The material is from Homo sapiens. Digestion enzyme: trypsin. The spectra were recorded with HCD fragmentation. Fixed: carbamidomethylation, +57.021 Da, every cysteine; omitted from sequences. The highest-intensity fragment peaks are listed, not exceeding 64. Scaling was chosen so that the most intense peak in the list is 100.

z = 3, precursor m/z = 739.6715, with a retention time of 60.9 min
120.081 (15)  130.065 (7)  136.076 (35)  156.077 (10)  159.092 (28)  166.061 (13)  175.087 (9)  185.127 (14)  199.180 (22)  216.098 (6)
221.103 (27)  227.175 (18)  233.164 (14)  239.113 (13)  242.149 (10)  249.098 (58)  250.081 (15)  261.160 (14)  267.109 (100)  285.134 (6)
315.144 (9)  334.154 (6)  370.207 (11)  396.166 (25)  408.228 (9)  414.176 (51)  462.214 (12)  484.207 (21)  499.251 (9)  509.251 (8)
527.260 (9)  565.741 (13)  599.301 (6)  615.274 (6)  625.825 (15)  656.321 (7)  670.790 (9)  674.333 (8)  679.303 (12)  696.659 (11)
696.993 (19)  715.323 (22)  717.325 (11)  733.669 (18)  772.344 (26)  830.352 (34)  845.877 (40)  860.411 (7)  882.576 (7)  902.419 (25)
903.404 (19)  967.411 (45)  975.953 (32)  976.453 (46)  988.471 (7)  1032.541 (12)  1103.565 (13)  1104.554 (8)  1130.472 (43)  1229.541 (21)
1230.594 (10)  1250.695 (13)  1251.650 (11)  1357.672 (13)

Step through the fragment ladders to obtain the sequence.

The precursor m/z of 739.6715 at charge 3+ translates to a neutral mass of 2215.993 Da.

y ladder (C-terminus first), start = water + proton (19.018):
y1 185.127: +166.109 = R(+10.01)
y3 370.207: +185.080 = a gap that fits A + N, or G + Q (order open)
y4 499.251: +129.044 = E
y6 715.323: +216.072 = a gap that fits D + T, or E + S (order open)
y7 830.352: +115.029 = D
y8 967.411: +137.059 = H
y9 1130.472: +163.061 = Y
y10 1229.541: +99.069 = V
Delta mass, final y ion to intact peptide (MH+): 987.46 = an unresolved gap

b series, reading in from the N-terminus, initial value a proton (1.007):
b2 267.109: +266.102 = a gap that fits E + H (order open)
b3 414.176: +147.067 = F
b4 527.260: +113.084 = L/I
b5 674.333: +147.073 = F
b6 860.411: +186.078 = W
b7 988.471: +128.060 = Q

So far the sequence reads [gap 266.102]FLFWQVYHD[gap 216.072]E[gap 185.080]R[Label:13C(6)15N(4)], with masses in place of the unread parts. L is written for L/I.

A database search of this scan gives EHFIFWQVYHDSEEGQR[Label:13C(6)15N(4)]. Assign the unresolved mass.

266.102 = EH (calculated 266.102)
216.072 = SE (calculated 216.075)
185.080 = GQ (calculated 185.080)
Peptide mass: 2215.995 Da (calculated).

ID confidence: confident, 99%
Interpreted peaks: 185.127 (y1); 370.207 (y3); 499.251 (y4); 715.323 (y6); 830.352 (y7); 967.411 (y8); 484.207 (y8 2+); 1130.472 (y9); 565.741 (y9 2+); 1229.541 (y10); 615.274 (y10 2+); 679.303 (y11 2+); 772.344 (y12 2+); 845.877 (y13 2+); 902.419 (y14 2+); 975.953 (y15 2+); 696.659 (y16 3+); 267.109 (b2); 414.176 (b3); 527.260 (b4); 674.333 (b5); 860.411 (b6); 988.471 (b7); 670.790 (y11-NH3 2+); 249.098 (b2-H2O); 396.166 (b3-H2O); 509.251 (b4-H2O); 656.321 (b5-H2O); 239.113 (a2); 733.669 (precursor-H2O 3+); 233.164 (int. FI-CO); 261.160 (int. FI); 285.134 (int. HF); 315.144 (int. WQ); 334.154 (int. FW); 408.228 (int. FIF); 462.214 (int. FWQ); 120.081 (imm(F)); 136.076 (imm(Y)); 159.092 (imm(W)); 696.993 (y16 3+ isotope); 976.453 (y15 2+ isotope)